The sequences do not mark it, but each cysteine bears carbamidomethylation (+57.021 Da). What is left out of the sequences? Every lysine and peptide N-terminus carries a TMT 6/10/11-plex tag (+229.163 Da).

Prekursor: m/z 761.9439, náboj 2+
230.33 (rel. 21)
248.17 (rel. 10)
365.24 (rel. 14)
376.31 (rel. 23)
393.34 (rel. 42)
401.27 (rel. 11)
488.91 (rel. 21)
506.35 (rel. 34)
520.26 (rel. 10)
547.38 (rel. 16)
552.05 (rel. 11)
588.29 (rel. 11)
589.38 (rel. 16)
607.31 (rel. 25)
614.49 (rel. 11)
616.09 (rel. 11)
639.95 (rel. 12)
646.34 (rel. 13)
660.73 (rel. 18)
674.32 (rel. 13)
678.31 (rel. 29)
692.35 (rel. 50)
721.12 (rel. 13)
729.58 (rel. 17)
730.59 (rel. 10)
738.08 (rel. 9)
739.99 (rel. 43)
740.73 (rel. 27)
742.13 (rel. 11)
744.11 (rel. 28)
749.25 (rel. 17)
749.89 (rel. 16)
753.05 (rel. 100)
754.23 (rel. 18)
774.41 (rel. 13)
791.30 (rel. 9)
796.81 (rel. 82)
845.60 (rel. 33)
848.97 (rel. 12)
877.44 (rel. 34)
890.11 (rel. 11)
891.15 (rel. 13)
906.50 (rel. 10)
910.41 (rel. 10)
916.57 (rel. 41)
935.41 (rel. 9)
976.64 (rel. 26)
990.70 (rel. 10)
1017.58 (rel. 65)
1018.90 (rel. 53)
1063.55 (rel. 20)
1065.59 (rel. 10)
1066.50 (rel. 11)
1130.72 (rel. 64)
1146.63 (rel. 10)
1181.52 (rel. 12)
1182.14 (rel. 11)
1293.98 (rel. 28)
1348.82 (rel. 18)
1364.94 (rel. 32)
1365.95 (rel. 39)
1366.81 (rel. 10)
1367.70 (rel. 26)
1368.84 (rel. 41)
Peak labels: {"365.24": "a1", "393.34": "b1", "506.35": "b2", "547.38": "y5", "589.38": "b3-H2O", "607.31": "b3", "646.34": "y6", "678.31": "b4", "749.25": "b5", "753.05": "p-H2O++", "774.41": "y7", "845.60": "y8", "877.44": "b6", "916.57": "y9", "976.64": "b7", "1017.58": "y10", "1063.55": "b8", "1130.72": "y11", "1146.63": "b9-H2O", "1348.82": "b11"}
Call: YLTAAQVSTLAR (confident)
PTMs: only the fixed ones; Theoretical neutral mass: 1521.8718 Da; Matched intensity: 42%; Backbone bonds with an ion: 9 of 11; Protein: Uncharacterized protein (PAPYR_10268, A0ABQ8U6G0); Taxon: Paratrimastix pyriformis; Neutral mass: 1521.873 Da

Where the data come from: Organism(s): Paratrimastix pyriformis. Recorded for this sample: material: cells; tmt channels: differential centrifugation subcellular fractions (LOPIT). Digestion was done with trypsin. The spectra come from Orbitrap Fusion, and fragmentation was by CID. The fragment scans are low resolution (about ±0.5 m/z).